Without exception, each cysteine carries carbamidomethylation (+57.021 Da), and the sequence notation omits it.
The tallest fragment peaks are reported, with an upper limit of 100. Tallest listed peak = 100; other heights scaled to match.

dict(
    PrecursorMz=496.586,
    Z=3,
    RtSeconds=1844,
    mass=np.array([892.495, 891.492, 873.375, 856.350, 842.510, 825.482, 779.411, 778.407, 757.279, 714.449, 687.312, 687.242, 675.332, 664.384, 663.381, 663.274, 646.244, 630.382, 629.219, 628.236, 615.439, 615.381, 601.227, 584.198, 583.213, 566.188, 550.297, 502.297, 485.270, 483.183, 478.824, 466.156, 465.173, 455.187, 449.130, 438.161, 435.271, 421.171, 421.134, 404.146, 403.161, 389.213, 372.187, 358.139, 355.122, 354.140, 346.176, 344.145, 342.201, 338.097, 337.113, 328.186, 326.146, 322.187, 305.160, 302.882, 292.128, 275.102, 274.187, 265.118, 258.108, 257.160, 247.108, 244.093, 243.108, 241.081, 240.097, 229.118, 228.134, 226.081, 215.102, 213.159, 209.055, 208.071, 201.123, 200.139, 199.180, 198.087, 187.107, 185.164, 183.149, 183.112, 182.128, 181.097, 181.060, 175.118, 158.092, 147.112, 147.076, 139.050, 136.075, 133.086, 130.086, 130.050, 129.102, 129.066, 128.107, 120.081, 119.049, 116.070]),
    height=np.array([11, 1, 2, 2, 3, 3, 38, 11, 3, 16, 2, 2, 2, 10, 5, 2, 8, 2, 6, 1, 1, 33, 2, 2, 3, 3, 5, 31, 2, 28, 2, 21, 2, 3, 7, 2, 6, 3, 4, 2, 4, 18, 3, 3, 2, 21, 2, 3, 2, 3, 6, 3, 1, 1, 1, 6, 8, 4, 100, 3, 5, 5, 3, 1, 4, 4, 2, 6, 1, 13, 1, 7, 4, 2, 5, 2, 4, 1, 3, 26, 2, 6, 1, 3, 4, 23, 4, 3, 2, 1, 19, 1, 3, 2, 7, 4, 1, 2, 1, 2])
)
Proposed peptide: [Gln->pyro-Glu]-QNQEYQVLLDVR, firm, 99%
Theoretical neutral mass: 1486.7416 Da | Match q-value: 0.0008 | Measured neutral mass: 1486.736 Da | Order not shown by the fragments: Q1-N2
Marked peaks: Imm-Y = 136.075 | y1-NH3 = 158.092 | y1 = 175.118 | VL-CO internal = 185.164 | DV-CO internal = 187.107 | a2 = 198.087 | QV-CO internal = 200.139 | LD-CO internal = 201.123 | b2-H2O = 208.071 | b2-NH3 = 209.055 | VL internal = 213.159 | DV internal = 215.102 | b2 = 226.081 | QV internal = 228.134 | LD internal = 229.118 | QE-H2O internal = 240.097 | NQ internal = 243.108 | y2-NH3 = 257.160 | QE internal = 258.108 | y2 = 274.187 | YQ internal = 292.128 | a3 = 326.146 | LDV internal = 328.186 | b3-NH3 = 337.113 | LLD internal = 342.201 | b3 = 354.140 | y3-NH3 = 372.187 | y3 = 389.213 | QEY-H2O internal = 403.161 | QEY internal = 421.171 | a4 = 455.187 | b4-H2O = 465.173 | b4-NH3 = 466.156 | b4 = 483.183 | y4-NH3 = 485.270 | y4 = 502.297 | y5 = 615.381 | b5-H2O = 628.236 | b5-NH3 = 629.219 | b5 = 646.244 | y6 = 714.449 | b6-NH3 = 757.279 | y7-NH3 = 825.482 | y7 = 842.510 | b7-NH3 = 856.350 | b7 = 873.375

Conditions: Organism(s): Mus musculus. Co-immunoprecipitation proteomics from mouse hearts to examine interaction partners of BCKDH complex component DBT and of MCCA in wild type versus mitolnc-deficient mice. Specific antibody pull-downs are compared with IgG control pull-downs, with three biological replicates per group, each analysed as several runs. Sample details: treatment: anti-MCCA antibody pull-down. Proteolysis was carried out with trypsin. How were the spectra acquired? On Q Exactive, using HCD.